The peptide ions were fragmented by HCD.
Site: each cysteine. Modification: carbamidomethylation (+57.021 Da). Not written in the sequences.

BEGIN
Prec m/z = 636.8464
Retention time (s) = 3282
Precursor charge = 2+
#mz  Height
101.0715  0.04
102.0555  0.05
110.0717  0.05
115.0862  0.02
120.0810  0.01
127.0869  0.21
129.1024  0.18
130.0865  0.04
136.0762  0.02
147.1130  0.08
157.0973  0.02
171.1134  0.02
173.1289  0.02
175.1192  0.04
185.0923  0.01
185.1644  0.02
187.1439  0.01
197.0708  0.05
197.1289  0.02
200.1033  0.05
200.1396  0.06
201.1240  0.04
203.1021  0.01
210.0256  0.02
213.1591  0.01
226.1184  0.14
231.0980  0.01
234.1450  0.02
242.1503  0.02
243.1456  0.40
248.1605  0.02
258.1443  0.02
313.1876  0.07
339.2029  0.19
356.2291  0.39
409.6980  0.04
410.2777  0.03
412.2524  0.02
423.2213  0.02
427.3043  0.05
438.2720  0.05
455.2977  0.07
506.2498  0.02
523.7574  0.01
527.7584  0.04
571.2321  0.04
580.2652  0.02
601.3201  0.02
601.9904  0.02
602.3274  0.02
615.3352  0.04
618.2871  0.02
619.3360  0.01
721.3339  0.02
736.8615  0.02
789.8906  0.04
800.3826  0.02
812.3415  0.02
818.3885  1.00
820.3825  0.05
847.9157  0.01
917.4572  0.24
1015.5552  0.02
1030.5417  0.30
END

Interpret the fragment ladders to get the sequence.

The precursor appears at m/z 636.8464 with charge 2+; its neutral mass is 1271.678 Da.

y fragments, read from the C-terminus, starting with one water and one proton (19.018):
y1 147.1130: +128.0952 = K
y2 248.1605: +101.0475 = T
y4 506.2498: +258.0893 = perhaps E + E
y6 721.3339: +215.0841 = perhaps N + T, or Q + S (order unknown)
y7 818.3885: +97.0546 = P
y8 917.4572: +99.0687 = V
y9 1030.5417: +113.0845 = L/I
From the end of the y ladder to the whole peptide (MH+): 242.14 = perhaps E + L/I, or K + N (order unknown)

b series, reading in from the N-terminus, initial value a proton (1.007):
b2 243.1456: +242.1383 = perhaps E + L/I, or K + N (order unknown)
b3 356.2291: +113.0835 = L/I
b4 455.2977: +99.0686 = V

So far the sequence reads (242.1383 Da)LVP(215.0841 Da)(258.0893 Da)TK, with masses in place of the unread parts. I and L are not distinguished.

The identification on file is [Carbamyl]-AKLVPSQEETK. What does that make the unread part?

242.1383: [Carbamyl]-AK, 242.138 by calculation
215.0841: SQ, 215.091 by calculation
258.0893: EE, 258.085 by calculation
Calculated mass 1271.672 Da; observed 1271.678 Da.

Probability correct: 98%
Annotated peaks: 818.39 = y7, 243.15 = b2, 356.23 = b3, 1030.54 = y9, 917.46 = y8, 339.20 = b3-NH3, 129.10 = y1-H2O, 226.12 = b2-NH3, 147.11 = y1, 455.30 = b4, 427.30 = a4, 102.06 = E immonium, 438.27 = b4-NH3, 101.07 = Q immonium, 409.70 = y7^2+, 571.23 = internal PSQEE, 130.09 = y1-NH3, 157.10 = internal PS-CO, 197.13 = internal VP, 248.16 = y2, 721.33 = y6, 800.38 = y7-H2O, 185.16 = internal LV-CO, 506.25 = y4, 185.09 = internal PS, 231.10 = internal ET, 213.16 = internal LV, 203.10 = internal ET-CO